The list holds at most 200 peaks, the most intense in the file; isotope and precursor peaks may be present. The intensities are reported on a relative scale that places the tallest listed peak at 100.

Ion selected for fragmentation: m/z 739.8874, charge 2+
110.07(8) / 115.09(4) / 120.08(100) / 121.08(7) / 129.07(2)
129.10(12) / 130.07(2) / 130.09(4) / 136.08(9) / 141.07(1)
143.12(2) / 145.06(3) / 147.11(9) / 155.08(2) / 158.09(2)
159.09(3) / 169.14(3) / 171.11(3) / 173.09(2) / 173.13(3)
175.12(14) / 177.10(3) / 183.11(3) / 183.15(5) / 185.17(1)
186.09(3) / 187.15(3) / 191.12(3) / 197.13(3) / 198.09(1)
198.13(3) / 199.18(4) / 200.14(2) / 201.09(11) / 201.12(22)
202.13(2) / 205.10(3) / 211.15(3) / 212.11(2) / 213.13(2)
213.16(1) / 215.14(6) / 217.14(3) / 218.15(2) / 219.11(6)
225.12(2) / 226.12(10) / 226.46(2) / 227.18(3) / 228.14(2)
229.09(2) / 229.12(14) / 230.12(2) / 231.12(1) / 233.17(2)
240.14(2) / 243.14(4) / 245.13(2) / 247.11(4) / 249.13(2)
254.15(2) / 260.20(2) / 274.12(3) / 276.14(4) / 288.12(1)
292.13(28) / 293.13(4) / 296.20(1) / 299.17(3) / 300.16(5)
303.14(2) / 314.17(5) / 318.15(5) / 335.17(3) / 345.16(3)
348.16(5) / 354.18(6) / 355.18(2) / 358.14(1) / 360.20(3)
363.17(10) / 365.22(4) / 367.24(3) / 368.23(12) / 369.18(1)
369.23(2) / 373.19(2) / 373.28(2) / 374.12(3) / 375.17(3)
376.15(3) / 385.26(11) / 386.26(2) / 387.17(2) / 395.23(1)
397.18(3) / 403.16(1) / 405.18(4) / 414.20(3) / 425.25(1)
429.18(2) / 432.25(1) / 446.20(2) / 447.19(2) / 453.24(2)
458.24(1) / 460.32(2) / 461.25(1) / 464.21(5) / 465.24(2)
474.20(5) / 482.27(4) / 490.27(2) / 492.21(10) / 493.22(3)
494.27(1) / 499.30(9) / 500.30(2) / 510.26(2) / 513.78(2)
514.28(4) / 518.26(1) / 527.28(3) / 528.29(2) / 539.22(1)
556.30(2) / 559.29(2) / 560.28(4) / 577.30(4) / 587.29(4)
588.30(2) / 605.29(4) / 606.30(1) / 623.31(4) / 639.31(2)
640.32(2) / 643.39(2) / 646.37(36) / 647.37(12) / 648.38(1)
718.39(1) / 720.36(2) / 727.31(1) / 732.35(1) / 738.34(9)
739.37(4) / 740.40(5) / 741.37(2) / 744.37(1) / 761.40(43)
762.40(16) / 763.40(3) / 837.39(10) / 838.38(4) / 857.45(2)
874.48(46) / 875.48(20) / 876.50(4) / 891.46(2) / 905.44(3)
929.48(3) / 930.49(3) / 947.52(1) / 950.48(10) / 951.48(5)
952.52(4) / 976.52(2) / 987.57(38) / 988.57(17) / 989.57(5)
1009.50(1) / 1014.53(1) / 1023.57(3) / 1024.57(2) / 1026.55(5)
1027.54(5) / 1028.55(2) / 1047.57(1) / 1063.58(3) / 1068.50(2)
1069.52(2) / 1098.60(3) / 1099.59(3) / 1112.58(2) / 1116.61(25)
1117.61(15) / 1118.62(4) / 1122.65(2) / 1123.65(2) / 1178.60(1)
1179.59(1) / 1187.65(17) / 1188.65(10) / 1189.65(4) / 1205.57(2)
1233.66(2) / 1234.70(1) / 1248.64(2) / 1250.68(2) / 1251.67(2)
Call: SGFAELIDFNPIR
Assignment confidence: near certain, 99%
Mods: none; Chemical formula: C68H103N17O20; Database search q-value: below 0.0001; Neutral mass: 1477.760 Da; Stretches of unproven order: S1-G2, P11-I12
Labelled peaks:
  120.08 immonium F
  121.08 immonium F isotope
  145.06 b2
  158.09 y1-NH3
  173.09 internal AE-CO
  175.12 y1
  177.10 internal GF-CO
  183.15 internal PI-CO
  191.12 internal FA-CO
  199.18 internal LI-CO
  201.09 internal AE
  201.12 internal ID-CO
  202.13 internal ID-CO isotope
  205.10 internal GF
  211.15 internal PI
  212.11 internal NP
  215.14 internal EL-CO
  219.11 internal FA
  225.12 internal EL-H2O
  227.18 internal LI
  229.12 internal ID
  230.12 internal ID isotope
  243.14 internal EL
  274.12 b3-H2O
  276.14 internal GFA
  292.13 b3
  293.13 b3 isotope
  314.17 internal AEL
  335.17 a4
  345.16 b4-H2O
  348.16 internal FAE
  363.17 b4
  368.23 y3-NH3
  369.23 y3-NH3 isotope
  385.26 y3
  386.26 y3 isotope
  405.18 internal GFAE
  464.21 a5
  474.20 b5-H2O
  482.27 y4-NH3
  492.21 b5
  499.30 y4
  500.30 y4 isotope
  577.30 a6
  587.29 b6-H2O
  605.29 b6
  606.30 b6 isotope
  646.37 y5
  647.37 y5 isotope
  648.38 y5 2nd isotope
  744.37 y6-NH3
  761.40 y6
  762.40 y6 isotope
  763.40 y6 2nd isotope
  857.45 y7-NH3
  874.48 y7
  875.48 y7 isotope
  987.57 y8
  988.57 y8 isotope
  989.57 y8 2nd isotope
  1098.60 y9-H2O
  1099.59 y9-H2O isotope
  1116.61 y9
  1117.61 y9 isotope
  1118.62 y9 2nd isotope
  1187.65 y10
  1188.65 y10 isotope
  1189.65 y10 2nd isotope

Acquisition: Peptides were produced with trypsin as the protease. Fragmentation method: HCD.